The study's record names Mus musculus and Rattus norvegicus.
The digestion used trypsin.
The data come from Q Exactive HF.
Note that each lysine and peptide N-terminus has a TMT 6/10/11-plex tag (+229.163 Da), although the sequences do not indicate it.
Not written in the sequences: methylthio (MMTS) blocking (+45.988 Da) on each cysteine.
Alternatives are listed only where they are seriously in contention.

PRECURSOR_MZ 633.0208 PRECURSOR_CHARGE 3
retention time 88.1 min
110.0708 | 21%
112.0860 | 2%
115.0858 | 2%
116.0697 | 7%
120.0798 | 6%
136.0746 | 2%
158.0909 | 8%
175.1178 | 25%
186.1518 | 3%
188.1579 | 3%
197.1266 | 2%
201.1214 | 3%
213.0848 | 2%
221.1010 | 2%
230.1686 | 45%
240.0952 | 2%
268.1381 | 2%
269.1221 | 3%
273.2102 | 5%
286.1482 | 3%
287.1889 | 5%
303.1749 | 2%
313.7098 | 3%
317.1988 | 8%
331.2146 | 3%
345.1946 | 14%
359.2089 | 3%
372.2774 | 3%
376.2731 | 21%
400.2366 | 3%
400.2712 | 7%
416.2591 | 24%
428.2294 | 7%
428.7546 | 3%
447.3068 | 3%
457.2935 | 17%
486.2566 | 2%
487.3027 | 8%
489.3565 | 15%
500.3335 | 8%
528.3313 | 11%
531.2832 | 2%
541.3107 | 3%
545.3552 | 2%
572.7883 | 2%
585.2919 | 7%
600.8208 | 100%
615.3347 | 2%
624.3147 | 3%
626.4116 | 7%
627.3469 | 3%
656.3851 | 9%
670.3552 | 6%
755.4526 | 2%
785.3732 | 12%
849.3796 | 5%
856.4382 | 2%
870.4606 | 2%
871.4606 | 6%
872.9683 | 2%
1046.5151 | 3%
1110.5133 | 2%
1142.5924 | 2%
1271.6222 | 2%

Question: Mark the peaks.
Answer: {"tag ion": 230.17, "y1": 376.27, "immonium H": 110.07, "b3": 457.29, "y2": 489.36, "b4": 528.33, "b5": 656.39, "a4": 500.33, "y3": 626.41, "b2": 400.27, "b1": 287.19, "y3(2+)": 313.71, "p-17(3+)": 627.35, "a2": 372.28, "y5(2+)": 428.75, "b10": 1142.59, "b11": 1271.62, "y4": 755.45}

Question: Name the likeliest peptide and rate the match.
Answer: {"GLGAQEQGATEHIK": "99%"}

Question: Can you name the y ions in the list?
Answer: y1, y2, y3, y4 and y5.

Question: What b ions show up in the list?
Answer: b1, b2, b3, b4, b5, b10 and b11.

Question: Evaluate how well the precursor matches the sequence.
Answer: The m/z calculates to 633.0230, so the error is -3.4 ppm.